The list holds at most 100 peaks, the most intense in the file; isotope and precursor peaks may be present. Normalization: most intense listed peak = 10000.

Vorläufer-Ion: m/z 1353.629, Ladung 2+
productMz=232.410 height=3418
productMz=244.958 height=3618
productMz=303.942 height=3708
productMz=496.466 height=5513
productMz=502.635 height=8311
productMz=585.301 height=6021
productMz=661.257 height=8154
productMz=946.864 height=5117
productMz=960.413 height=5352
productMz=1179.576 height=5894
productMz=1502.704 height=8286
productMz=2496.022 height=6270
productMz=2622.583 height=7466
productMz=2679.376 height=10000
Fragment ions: y14 = 1502.704 | b5 = 661.257 | b8 = 960.413
Top hit: [Acetyl]-MTQEELDALMNGGDLENLEALETK, weak

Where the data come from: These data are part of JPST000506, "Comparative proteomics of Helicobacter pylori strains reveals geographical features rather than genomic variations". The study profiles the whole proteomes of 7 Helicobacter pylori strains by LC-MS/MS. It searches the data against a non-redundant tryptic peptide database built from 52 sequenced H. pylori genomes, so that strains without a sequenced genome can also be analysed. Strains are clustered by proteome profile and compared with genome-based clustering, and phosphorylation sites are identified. Sample conditions: organism: Helicobacter pylori. Cleavage enzyme: trypsin.